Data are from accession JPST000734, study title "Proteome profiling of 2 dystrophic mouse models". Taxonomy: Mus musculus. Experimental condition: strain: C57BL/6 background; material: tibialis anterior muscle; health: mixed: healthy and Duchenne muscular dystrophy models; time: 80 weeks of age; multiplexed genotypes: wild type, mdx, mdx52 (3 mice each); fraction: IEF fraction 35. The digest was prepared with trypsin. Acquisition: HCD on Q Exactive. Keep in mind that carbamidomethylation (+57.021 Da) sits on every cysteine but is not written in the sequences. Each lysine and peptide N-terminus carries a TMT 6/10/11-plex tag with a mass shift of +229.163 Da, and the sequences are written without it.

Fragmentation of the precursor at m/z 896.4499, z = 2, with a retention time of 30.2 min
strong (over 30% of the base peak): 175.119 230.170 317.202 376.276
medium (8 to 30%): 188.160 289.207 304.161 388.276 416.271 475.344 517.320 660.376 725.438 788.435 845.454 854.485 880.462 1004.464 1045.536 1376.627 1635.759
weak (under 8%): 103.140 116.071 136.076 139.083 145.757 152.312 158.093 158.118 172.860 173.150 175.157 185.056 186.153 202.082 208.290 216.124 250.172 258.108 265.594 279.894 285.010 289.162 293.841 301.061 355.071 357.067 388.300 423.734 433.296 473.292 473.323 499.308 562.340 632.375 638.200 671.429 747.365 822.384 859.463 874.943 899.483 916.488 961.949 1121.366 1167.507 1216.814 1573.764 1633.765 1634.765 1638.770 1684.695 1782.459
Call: SVTE[Methyl]QGAELSNEER [0.90]
PTMs: methylation on E4; Chemical formula: C70[13C]4H123N20[15N]O30; Calculated mass: 1790.8849 Da; Intensity explained: 59%; Cleavages seen: 10 of 13; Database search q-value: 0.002
Marked peaks: 230.17 -> intact tag, 317.20 -> b1, 175.12 -> y1, 304.16 -> y2, 416.27 -> b2, 517.32 -> b3, 388.28 -> a2, 1045.54 -> b8, 1004.46 -> y9, 788.44 -> b5, 289.21 -> a1, 845.45 -> b6, 1376.63 -> y12, 660.38 -> b4, 916.49 -> b7, 747.37 -> y6, 499.31 -> b3-H2O, 158.09 -> y1-NH3, 202.08 -> int. SN, 258.11 -> int. GAE